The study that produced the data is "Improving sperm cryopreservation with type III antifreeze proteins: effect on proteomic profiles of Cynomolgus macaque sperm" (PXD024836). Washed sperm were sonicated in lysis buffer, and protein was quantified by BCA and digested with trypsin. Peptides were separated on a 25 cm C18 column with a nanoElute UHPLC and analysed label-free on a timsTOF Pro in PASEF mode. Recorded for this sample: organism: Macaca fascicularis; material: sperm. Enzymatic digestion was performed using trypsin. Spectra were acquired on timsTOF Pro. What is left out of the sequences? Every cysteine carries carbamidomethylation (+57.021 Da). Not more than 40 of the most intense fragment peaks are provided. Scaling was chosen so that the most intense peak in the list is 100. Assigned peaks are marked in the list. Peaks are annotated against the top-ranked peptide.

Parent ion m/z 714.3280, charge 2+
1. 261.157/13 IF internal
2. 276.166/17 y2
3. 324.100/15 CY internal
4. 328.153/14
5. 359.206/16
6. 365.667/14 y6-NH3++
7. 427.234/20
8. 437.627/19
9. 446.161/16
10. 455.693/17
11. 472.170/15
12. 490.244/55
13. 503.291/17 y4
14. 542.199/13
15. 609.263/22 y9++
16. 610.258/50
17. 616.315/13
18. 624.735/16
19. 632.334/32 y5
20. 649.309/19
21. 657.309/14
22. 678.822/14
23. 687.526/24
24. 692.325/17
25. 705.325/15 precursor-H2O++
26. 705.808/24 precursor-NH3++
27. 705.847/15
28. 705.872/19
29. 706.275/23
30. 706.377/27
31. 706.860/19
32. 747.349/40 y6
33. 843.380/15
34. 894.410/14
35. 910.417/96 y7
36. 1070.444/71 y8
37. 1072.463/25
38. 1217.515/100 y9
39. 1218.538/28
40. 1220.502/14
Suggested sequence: PIFCYDEINTR (almost certain)
Modified residues: only the fixed ones
Calculated monoisotopic mass: 1426.6551 Da
Mass error: -9.6 ppm
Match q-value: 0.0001
Measured neutral mass: 1426.641 Da